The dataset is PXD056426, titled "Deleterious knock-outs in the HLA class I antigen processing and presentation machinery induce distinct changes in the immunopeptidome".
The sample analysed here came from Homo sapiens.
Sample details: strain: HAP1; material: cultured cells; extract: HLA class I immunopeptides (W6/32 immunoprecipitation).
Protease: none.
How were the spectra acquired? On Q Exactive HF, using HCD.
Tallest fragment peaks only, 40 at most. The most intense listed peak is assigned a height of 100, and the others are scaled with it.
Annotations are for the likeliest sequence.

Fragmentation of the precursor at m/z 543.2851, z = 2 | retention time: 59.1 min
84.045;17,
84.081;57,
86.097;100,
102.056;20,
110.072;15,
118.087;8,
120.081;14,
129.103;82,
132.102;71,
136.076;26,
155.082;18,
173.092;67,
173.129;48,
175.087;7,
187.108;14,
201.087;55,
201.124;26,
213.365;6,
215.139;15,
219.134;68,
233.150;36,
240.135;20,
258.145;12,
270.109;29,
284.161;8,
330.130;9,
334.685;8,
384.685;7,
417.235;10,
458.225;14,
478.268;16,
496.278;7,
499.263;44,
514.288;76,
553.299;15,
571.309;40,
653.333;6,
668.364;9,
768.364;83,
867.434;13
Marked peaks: 84.05: imm(E-H2O), 86.10: imm(L/I), 102.06: imm(E), 132.10: y1, 201.12: y2-H2O, 219.13: y2, 270.11: PGD internal, 384.69: b7^2+, 499.26: b4, 653.33: b6, 768.36: b7, 867.43: b8
Candidates:
* REVNPGDVSL (0.99)
PTMs: none; Bond coverage: 5 of 9; Protein match: 5'-3' DNA helicase ZGRF1 (ZGRF1, Q86YA3); Residues: 1128-1137; Order taken from the database: R1-N4, P5-G6
Another precursor seems to contribute: AEEKIPPSTL [z=2] - 201.09: b2, 233.15: y2, 330.13: b3, 417.24: y4, 458.23: b4, 514.29: y5, 571.31: b5, 668.36: b6